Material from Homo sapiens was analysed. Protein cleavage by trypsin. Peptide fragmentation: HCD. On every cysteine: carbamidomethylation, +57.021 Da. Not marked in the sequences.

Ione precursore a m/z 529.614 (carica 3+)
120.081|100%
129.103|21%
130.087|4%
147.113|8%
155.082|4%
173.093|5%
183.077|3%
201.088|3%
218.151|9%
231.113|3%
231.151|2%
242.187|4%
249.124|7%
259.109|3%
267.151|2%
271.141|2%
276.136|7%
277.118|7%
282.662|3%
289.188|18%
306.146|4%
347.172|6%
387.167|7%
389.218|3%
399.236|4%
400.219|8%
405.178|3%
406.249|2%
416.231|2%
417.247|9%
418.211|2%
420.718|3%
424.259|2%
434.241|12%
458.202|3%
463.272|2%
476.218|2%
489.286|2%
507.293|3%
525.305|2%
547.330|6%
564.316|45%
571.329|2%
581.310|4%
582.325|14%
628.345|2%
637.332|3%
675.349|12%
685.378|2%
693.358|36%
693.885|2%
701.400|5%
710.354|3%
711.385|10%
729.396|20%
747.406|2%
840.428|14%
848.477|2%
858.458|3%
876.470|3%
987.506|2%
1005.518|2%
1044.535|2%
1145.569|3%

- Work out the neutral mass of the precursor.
  1585.820 Da, which is the difference m/z − 1.00728 multiplied by 3.

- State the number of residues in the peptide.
  The peptide is 14 residues long.

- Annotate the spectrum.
  Imm-F	120.081
y1-H2O	129.103
y1-NH3	130.087
y1	147.113
a2	173.093
b2-H2O	183.077
b2	201.088
y2	218.151
int(LK)	242.187
int(FE-CO)	249.124
int(FE-H2O)	259.109
int(QAA)	271.141
int(FQ)	276.136
int(FE)	277.118
y5 2+	282.662
y3	289.188
int(TGF)	306.146
int(FQA)	347.172
int(EFQ-H2O)	387.167
y4-H2O	399.236
y4-NH3	400.219
int(EFQ)	405.178
y4	417.247
int(FQAA)	418.211
y7 2+	420.718
b4-H2O	424.259
int(KTGF)	434.241
int(EFQA)	476.218
b5-H2O	525.305
y5	564.316
b6-H2O	582.325
y11 2+	637.332
y6-H2O	675.349
y6	693.358
y13 2+	729.396
b7	747.406
y7	840.428
b8-H2O	876.470
y10	1145.569

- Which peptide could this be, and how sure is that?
  EALKTGFFEFQAAK
Confidence: very strong, 99%
Other candidates: nothing close

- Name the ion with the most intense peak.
  m/z 120.081 represents Imm-F, namely the immonium ion of phenylalanine.

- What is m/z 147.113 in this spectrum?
  That peak, m/z 147.113, is y1: the last residue (K), charge 1+.

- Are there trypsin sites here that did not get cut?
  Cleavage was missed after K4, for a total of 1.

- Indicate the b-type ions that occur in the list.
  b2 and b7.